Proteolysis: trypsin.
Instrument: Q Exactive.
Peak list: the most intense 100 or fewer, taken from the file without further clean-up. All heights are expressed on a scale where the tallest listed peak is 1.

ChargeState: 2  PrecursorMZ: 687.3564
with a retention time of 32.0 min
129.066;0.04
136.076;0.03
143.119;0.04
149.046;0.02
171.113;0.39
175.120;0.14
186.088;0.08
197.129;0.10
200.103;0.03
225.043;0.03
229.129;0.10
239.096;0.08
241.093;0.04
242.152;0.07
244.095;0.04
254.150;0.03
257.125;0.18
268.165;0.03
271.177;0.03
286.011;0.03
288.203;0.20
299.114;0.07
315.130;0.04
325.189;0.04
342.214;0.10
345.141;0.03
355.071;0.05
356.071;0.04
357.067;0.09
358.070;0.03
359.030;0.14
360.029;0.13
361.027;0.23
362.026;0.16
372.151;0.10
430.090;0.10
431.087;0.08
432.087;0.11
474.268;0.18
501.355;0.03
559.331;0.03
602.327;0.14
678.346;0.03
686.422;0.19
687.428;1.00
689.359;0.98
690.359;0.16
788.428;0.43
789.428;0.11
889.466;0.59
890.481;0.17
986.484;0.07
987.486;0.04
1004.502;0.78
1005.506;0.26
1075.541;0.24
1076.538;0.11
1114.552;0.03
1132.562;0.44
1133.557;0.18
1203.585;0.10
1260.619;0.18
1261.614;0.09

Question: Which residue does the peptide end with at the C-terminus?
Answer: Arginine, symbol R.

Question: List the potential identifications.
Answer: LGAGADTVSQGEIR (very strong)

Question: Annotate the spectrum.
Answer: int GA (129.07), a2 (143.12), b2 (171.11), y1 (175.12), int QG (186.09), int AGA (200.10), b3 (242.15), int GAD (244.10), int GAGA (257.13), y2-NH3 (271.18), y2 (288.20), int QGE (315.13), int GADT (345.14), y4 (474.27), y5 (602.33), parent-H2O 2+ (678.35), y6 (689.36), y6 13C (690.36), y7 (788.43), y7 13C (789.43), y9-H2O (986.48), y9-H2O 13C (987.49), y9 (1004.50), y9 13C (1005.51), y10 (1075.54), y10 13C (1076.54), y11-H2O (1114.55), y11 (1132.56), y11 13C (1133.56), y13 (1260.62), y13 13C (1261.61)

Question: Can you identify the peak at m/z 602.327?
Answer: For m/z 602.327, the assignment is y5: the last 5 residues (QGEIR), charge 1+.